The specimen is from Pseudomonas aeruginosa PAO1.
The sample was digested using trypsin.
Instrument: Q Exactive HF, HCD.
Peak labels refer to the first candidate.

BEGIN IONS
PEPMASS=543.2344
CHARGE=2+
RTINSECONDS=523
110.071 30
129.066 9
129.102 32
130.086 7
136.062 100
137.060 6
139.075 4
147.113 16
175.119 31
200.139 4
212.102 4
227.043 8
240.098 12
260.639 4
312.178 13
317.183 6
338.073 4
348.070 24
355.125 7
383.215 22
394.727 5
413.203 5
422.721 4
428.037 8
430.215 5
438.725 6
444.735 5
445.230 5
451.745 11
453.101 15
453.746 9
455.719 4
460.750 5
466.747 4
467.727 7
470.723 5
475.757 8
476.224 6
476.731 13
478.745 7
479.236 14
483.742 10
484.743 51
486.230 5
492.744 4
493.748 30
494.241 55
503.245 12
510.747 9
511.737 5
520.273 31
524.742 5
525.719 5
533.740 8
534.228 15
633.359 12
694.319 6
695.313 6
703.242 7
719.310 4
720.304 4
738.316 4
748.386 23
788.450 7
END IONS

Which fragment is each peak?
110.071 immonium H | 175.119 y(1) | 240.098 b(2)-H3PO4 | 260.639 y(4)(2+) | 312.178 y(2) | 317.183 y(5)(2+) | 338.073 b(2) | 355.125 b(3)-H3PO4 | 383.215 y(3) | 430.215 y(7)-NH3(2+) | 438.725 y(7)(2+) | 453.101 b(3) | 494.241 parent-H3PO4(2+) | 503.245 y(4)-NH3 | 520.273 y(4) | 534.228 parent-H2O(2+) | 633.359 y(5) | 703.242 b(5) | 748.386 y(6)

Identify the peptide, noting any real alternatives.
[Acetyl]-S[Phospho]QDIHAHR
Probability correct: 99%

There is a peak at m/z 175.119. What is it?
m/z 175.119 is y(1): the last residue (R), charge 1+.